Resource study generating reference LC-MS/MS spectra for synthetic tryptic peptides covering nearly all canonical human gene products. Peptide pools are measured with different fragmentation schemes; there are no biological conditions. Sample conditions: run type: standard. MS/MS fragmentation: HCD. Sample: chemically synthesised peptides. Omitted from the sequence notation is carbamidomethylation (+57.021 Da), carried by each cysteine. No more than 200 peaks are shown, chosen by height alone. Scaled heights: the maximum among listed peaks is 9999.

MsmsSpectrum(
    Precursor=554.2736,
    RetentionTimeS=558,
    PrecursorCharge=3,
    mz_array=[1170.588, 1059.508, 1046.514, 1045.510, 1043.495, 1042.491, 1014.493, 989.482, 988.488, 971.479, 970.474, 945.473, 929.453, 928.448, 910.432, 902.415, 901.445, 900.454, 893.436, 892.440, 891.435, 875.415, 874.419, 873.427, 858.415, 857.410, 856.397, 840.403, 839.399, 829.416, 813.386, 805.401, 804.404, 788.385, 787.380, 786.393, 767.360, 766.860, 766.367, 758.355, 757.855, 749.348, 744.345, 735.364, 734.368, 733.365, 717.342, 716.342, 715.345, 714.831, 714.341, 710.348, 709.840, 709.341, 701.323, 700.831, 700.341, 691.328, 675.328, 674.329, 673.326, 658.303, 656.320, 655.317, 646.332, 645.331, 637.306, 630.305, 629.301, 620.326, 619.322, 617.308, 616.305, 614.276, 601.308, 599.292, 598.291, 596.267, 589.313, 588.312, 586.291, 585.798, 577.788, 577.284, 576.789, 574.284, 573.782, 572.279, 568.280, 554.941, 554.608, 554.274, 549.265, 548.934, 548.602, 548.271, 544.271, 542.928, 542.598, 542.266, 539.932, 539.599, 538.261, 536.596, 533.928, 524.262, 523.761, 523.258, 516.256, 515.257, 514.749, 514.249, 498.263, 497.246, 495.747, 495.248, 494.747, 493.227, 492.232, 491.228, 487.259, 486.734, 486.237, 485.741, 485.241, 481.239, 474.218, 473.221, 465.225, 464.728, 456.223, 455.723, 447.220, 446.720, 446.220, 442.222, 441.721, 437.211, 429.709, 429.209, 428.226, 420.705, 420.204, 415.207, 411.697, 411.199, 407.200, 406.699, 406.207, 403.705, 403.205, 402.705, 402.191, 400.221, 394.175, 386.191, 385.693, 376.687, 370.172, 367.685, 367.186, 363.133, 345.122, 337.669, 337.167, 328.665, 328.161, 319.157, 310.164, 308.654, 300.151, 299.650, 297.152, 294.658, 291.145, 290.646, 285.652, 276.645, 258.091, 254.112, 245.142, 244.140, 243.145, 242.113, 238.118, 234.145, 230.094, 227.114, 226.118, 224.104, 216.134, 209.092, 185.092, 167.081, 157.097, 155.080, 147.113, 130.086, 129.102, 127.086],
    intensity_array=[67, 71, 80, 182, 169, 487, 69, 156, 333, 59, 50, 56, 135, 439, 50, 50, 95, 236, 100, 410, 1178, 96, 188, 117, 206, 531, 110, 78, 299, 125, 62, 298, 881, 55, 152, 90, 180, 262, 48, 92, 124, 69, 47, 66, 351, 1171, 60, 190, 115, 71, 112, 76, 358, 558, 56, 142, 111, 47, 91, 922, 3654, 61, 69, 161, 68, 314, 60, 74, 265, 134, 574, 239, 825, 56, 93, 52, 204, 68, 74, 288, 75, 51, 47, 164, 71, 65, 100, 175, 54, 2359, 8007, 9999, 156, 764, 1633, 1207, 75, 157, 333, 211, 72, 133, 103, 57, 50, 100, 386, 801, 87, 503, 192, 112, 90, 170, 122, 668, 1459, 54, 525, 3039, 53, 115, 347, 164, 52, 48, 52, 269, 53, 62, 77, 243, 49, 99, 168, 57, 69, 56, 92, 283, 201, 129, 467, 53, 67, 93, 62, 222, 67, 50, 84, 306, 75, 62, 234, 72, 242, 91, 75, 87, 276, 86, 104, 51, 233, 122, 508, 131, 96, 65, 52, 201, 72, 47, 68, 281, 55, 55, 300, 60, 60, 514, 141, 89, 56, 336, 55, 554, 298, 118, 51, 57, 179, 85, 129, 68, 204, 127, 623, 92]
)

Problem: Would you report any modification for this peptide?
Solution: Negative.

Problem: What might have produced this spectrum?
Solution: SRPSSTGPSANKPCSK
Probability: 0.99

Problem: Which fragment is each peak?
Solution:
127.086  internal GP-28
129.102  y1-18
130.086  y1-17
147.113  y1
155.080  internal GP
157.097  internal PS-28
167.081  internal PS-18
185.092  internal PS
216.134  y2-18
224.104  internal GPS-18
227.114  b2-17
230.094  internal PC-28
234.145  y2
242.113  internal GPS
243.145  internal NK
244.140  b2
245.142  b2+i
258.091  internal PC
299.650  b6-18^2
300.151  b6-18^2+i
308.654  b6^2
310.164  y5^2
328.161  b7-18^2
328.665  b7-18^2+i
337.167  b7^2
337.669  b7^2+i
345.122  internal PCS
367.186  y6^2
367.685  y6^2+i
370.172  internal PSAN
376.687  b8-18^2
385.693  b8^2
386.191  b8^2+i
394.175  y3
402.705  y7^2
403.205  y7^2+i
403.705  y7^2+2i
411.199  b4-17
420.204  b9-18^2
420.705  b9-18^2+i
428.226  b4
429.209  b9^2
429.709  b9^2+i
437.211  y8-18^2
446.220  y8^2
446.720  y8^2+i
447.220  y8^2+2i
455.723  b10-18^2
456.223  b10-18^2+i
464.728  b10^2
465.225  b10^2+i
473.221  y4-18
485.741  y9-18^2
486.237  y9-17^2
487.259  a5
491.228  y4
492.232  y4+i
494.747  y9^2
495.248  y9^2+i
495.747  y9^2+2i
497.246  b5-18
514.249  y10-18^2
514.749  y10-17^2
515.257  b5
516.256  b5+i
523.258  y10^2
523.761  y10^2+i
524.262  y10^2+2i
548.271  precursor-18^3
548.602  precursor-17^3
548.934  precursor-17^3+i
549.265  precursor-17^3+2i
554.274  precursor^3
554.608  precursor^3+i
554.941  precursor^3+2i
573.782  y11^2
574.284  y11^2+i
576.789  b12-18^2
577.284  b12-17^2
577.788  b12-17^2+i
585.798  b12^2
588.312  a6
589.313  a6+i
598.291  b6-18
599.292  b6-18+i
601.308  y5-18
616.305  b6
617.308  b6+i
619.322  y5
620.326  y5+i
645.331  a7
646.332  a7+i
655.317  b7-18
656.320  b7-18+i
673.326  b7
674.329  b7+i
675.328  b7+2i
700.341  y14-18^2
700.831  y14-17^2
709.341  y14^2
709.840  y14^2+i
710.348  y14^2+2i
714.341  b14^2
716.342  y6-17
717.342  y6-17+i
733.365  y6
734.368  y6+i
749.348  b15-17^2
757.855  b15^2
758.355  b15^2+i
786.393  y7-18
804.404  y7
805.401  y7+i
829.416  a9
839.399  b9-18
840.403  b9-18+i
857.410  b9
858.415  b9+i
873.427  y8-18
891.435  y8
892.440  y8+i
893.436  y8+2i
900.454  a10
910.432  b10-18
928.448  b10
929.453  b10+i
970.474  y9-18
971.479  y9-18+i
988.488  y9
1014.493  a11
1042.491  b11
1043.495  b11+i
1045.510  y10
1046.514  y10+i
1170.588  b12

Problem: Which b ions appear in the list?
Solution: b2, b4, b5, b6, b7, b8, b9, b10, b11, b12, b14 and b15.

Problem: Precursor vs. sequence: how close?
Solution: Calculated m/z: 554.2739; error: -0.5 ppm.

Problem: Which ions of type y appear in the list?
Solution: y1, y2, y3, y4, y5, y6, y7, y8, y9, y10, y11 and y14.

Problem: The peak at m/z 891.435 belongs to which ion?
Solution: m/z 891.435 represents y8, namely the last 8 residues (SANKPCSK), charge 1+.